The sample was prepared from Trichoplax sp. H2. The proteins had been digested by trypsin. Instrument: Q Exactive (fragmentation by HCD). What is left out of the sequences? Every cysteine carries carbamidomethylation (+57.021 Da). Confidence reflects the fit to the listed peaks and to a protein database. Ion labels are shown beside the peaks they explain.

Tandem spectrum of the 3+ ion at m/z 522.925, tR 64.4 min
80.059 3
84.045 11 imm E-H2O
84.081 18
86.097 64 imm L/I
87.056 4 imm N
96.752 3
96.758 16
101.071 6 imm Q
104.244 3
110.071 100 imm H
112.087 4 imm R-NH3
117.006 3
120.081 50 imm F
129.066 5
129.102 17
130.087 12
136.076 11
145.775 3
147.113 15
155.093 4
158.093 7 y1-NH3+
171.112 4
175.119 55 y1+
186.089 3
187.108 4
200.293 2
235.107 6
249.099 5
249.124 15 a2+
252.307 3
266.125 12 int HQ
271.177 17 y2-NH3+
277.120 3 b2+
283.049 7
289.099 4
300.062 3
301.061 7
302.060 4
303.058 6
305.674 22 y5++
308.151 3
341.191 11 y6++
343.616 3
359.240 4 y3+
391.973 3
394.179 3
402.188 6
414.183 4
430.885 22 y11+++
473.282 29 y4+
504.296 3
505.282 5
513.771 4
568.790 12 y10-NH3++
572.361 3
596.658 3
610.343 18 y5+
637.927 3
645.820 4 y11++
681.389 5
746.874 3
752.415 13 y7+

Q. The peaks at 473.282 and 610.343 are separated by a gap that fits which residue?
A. Peak-to-peak difference 137.061; matches histidine (H), residue mass 137.059.

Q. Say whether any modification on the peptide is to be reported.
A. Negative.

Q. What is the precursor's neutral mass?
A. First m/z − 1.00728, then × 3: 1565.753 Da.

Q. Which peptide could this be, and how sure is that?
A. FEHQCLAAHNALR
Chance of being right: 99%